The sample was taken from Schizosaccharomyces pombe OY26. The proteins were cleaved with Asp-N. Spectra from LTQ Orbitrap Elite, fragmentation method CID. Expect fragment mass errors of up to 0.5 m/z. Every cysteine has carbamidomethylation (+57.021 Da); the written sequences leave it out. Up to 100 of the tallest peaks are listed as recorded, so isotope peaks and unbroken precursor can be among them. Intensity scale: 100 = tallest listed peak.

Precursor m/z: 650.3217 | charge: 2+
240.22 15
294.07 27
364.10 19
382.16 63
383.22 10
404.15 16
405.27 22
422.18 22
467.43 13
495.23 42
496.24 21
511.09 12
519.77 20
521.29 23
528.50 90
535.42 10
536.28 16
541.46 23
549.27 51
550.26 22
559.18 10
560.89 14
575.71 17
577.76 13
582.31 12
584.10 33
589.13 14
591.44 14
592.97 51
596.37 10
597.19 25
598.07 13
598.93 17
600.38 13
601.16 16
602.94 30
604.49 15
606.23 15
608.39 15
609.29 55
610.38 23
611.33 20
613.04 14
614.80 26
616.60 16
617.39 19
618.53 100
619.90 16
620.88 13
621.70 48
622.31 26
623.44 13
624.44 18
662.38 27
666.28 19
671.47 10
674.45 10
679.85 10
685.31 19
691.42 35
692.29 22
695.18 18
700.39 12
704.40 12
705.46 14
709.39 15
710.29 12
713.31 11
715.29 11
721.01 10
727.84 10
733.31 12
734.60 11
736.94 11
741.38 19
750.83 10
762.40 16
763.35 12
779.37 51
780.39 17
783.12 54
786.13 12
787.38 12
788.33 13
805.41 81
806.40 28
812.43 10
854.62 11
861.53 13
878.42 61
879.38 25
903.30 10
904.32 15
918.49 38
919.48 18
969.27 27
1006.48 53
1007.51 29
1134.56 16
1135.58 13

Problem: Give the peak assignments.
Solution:
- y(2), 294.07
- b(3)-H2O, 364.10
- b(3), 382.16
- b(3) 13C, 383.22
- y(3)-H2O, 404.15
- y(3), 422.18
- b(4), 495.23
- y(4), 521.29
- y(9)++, 528.50
- y(10)++, 592.97
- b(5), 609.29
- b(5) 13C, 610.38
- b(6), 666.28
- y(6), 691.42
- b(7), 779.37
- b(7) 13C, 780.39
- y(7), 805.41
- y(7) 13C, 806.40
- b(8), 878.42
- b(8) 13C, 879.38
- y(8), 918.49
- y(8) 13C, 919.48
- b(9), 1006.48
- b(9) 13C, 1007.51
- b(10), 1134.56
- b(10) 13C, 1135.58

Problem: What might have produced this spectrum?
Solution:
* DEHINGLVQKM(ox) (confident)

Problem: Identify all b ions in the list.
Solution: b3, b4, b5, b6, b7, b8, b9 and b10.